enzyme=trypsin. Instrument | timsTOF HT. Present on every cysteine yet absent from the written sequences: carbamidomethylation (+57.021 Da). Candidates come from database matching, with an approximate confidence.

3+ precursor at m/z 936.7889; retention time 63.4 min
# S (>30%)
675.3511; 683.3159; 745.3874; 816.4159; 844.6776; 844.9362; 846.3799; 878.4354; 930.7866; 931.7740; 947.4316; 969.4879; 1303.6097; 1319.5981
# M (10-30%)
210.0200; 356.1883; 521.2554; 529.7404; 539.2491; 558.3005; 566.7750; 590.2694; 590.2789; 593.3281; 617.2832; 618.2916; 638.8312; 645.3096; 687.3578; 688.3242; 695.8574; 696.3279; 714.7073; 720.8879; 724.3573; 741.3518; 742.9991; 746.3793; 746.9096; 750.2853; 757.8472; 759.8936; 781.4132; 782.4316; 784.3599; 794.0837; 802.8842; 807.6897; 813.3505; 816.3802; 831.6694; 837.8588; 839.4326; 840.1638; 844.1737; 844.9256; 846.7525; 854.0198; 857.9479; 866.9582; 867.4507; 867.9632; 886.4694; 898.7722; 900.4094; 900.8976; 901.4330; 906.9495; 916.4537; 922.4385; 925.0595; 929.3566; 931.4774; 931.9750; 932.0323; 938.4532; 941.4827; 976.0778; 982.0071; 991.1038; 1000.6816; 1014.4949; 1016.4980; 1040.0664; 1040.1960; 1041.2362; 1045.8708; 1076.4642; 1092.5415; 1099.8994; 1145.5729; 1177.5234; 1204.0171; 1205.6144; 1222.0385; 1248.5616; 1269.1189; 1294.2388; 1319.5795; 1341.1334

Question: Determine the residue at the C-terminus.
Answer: Lysine, symbol K.

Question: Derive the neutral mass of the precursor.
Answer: By the relation M = (m/z − 1.00728) × 3, M is 2807.345 Da.

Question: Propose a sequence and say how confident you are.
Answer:
1. KVVSDYWDVIANVAATETYYCGVGK, almost certain, 99%

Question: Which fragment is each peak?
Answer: [(529.7404, "y9-H2O²⁺"), (638.8312, "b11²⁺"), (683.3159, "y6"), (695.8574, "b12²⁺"), (745.3874, "b13²⁺"), (757.8472, "y14-H2O²⁺"), (816.4159, "b15²⁺"), (846.3799, "y7"), (857.9479, "b16-H2O²⁺"), (866.9582, "b16²⁺"), (878.4354, "b7"), (930.7866, "precursor-H2O³⁺"), (931.4774, "b17²⁺"), (931.9750, "b17²⁺ isotope"), (947.4316, "y8"), (982.0071, "b18²⁺"), (1076.4642, "y9"), (1092.5415, "b9"), (1177.5234, "y10"), (1205.6144, "b10"), (1248.5616, "y11"), (1319.5981, "y12")]

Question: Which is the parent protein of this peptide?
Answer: F420-non-reducing hydrogenase vhc subunit A (NEF87_001639, A0ABY6HPB6), residues 208 to 232.

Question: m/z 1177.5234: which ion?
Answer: Identity of m/z 1177.5234: y10 - the last 10 residues (TETYYCGVGK), charge 1+.